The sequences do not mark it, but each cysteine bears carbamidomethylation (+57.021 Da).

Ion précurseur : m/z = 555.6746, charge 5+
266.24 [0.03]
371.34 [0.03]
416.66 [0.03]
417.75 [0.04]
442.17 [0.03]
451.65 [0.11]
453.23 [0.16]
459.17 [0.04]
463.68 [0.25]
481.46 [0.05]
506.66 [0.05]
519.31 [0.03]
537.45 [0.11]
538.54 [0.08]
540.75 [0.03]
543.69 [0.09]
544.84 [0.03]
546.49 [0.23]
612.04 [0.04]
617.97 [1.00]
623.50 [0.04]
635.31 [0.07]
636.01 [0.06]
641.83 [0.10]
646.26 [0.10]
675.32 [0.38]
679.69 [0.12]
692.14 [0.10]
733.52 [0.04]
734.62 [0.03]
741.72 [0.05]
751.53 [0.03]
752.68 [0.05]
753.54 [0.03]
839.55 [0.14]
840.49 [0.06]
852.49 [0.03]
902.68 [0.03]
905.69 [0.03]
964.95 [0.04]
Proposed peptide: SSFENSVTAPAGNQGHGLDK[Label:13C(6)15N(2)]SEFDK[Label:13C(6)15N(2)]K[Label:13C(6)15N(2)] (weak)
Fragment assignments: 617.97 = y17+++; 675.32 = y19+++; 546.49 = b11++; 453.23 = y7++; 641.83 = y18+++; 635.31 = b6-NH3; 852.49 = b8; 905.69 = y7

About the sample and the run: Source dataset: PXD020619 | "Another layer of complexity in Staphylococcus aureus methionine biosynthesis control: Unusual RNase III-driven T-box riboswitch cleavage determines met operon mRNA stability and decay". The sample under study is from Staphylococcus aureus subsp. aureus str. Newman. Sample conditions: strain: Newman; material: cells; medium: chemically defined medium without methionine; treatment: methionine addition after methionine deprivation; dose: 10 mM methionine. Proteins were subjected to digestion with trypsin. Fragments were measured at unit resolution, so match them within 0.5 m/z.